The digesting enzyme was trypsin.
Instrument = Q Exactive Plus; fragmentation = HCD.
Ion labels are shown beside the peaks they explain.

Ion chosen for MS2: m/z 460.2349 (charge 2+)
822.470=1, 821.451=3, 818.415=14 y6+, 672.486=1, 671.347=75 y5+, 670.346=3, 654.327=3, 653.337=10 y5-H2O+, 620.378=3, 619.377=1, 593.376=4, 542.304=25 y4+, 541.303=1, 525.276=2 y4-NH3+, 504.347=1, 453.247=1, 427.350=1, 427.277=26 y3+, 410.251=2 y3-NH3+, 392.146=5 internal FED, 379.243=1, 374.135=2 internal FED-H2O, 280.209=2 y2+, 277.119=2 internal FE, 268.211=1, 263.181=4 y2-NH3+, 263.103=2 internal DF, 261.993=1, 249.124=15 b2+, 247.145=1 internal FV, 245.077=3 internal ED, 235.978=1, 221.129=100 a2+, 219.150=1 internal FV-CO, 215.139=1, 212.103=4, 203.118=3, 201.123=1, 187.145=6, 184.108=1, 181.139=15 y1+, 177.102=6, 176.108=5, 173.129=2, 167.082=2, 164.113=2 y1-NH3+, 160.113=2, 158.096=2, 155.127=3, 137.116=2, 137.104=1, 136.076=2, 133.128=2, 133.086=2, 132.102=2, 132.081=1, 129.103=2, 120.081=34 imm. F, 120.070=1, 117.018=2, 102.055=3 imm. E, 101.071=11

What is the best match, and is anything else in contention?
TFEDFVR[+6.0201] 0.99